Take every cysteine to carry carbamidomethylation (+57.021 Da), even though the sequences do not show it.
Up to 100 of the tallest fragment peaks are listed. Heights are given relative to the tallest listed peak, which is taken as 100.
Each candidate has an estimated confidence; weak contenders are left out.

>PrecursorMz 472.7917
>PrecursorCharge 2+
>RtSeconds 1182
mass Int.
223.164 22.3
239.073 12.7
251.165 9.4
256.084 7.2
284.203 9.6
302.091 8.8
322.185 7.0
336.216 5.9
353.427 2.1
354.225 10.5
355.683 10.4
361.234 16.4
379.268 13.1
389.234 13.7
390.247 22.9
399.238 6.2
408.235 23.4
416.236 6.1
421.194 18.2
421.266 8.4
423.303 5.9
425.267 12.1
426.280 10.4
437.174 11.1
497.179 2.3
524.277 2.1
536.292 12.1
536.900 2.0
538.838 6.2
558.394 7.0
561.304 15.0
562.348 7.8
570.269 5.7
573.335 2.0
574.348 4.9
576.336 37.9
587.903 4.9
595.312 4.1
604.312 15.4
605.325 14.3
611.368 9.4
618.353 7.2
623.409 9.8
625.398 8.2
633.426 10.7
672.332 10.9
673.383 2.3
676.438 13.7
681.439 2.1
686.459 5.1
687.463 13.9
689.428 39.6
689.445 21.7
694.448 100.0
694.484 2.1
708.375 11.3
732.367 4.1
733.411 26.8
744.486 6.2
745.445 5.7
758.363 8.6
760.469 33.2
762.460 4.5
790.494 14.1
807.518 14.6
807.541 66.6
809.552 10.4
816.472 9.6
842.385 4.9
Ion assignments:
  425.267 y(3)+ +HLR
  623.409 y(5)+ +VV
  694.448 y(6)+ +A
  807.518 y(7)+ +L
  322.185 b(3)+ +HLA
  421.266 b(4)+ +V
  408.235 y(3)-NH3+
  790.494 y(7)-NH3+
Hits:
- HLAVVHLR - probable, 95%
Theoretical neutral mass: 943.5716 Da
Precursor error: -2.9 ppm
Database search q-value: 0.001
Observed mass: 943.569 Da
Order not shown by the fragments: H6-R8

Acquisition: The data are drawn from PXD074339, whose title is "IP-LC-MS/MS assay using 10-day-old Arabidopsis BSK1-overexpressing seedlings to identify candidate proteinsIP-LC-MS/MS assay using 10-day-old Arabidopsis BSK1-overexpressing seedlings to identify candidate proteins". Sample: Arabidopsis thaliana. Recorded for this sample: material: seedlings; time: 10 days; extract: anti-GFP immunoprecipitation. Digestion of the proteins employed trypsin. Instrument: timsTOF Pro, CID.